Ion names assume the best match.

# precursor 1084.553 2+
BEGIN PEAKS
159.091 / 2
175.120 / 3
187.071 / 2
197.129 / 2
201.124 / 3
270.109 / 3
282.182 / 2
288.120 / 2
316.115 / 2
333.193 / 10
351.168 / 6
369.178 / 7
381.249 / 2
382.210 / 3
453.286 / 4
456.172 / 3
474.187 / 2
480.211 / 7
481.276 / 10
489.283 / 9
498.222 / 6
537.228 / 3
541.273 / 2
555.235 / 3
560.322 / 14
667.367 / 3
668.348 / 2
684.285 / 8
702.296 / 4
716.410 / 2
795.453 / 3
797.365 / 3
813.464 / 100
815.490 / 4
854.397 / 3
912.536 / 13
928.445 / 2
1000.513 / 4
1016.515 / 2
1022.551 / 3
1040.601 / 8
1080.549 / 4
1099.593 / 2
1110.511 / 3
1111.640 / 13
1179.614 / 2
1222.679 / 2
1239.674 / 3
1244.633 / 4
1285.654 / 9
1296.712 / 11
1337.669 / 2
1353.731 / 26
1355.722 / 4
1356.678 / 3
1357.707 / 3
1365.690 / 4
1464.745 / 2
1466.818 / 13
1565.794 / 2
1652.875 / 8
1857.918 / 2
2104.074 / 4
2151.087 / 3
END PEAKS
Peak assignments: {"333.193": "y2 +WK", "489.283": "y4 +GV", "560.322": "y5 +A", "716.410": "y7 +GV", "813.464": "y8 +P", "912.536": "y9 +V", "1040.601": "y10 +Q", "1111.640": "y11 +A", "1239.674": "y12 +Q", "1296.712": "y13 +G", "1353.731": "y14 +G", "1466.818": "y15 +L", "1652.875": "y17 +GE", "702.296": "b7", "369.178": "b4-18", "498.222": "b5-18", "555.235": "b6-18", "684.285": "b7-18", "797.365": "b8-18", "854.397": "b9-18", "1110.511": "b12-18", "201.124": "a2", "187.071": "internal EG", "197.129": "internal VP", "270.109": "internal GTE-18", "288.120": "internal GTE", "316.115": "internal EGE", "382.210": "internal QVPG", "481.276": "internal PGVAGV", "159.091": "imm(W)"}
Assignment: EVGTEGELGGQAQVPGVAGVWK
Assignment confidence: 99%
Monoisotopic mass: 2167.0909 Da | Explained intensity: 73% | Backbone bonds with an ion: 13 of 21 | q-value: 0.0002 | Protein: histidine kinase (rcsC, A0ABY3YXY5) | Residues: 281-302 | Species: Streptomyces rimosus | Measured neutral mass: 2167.091 Da

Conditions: In terms of species, the sample is from Streptomyces rimosus subsp. rimosus. Sample conditions: material: cells. Digested with trypsin. Mass spectrometer used: Q Exactive HF. Fragments with a clear isotope pattern were recalculated as singly charged ions.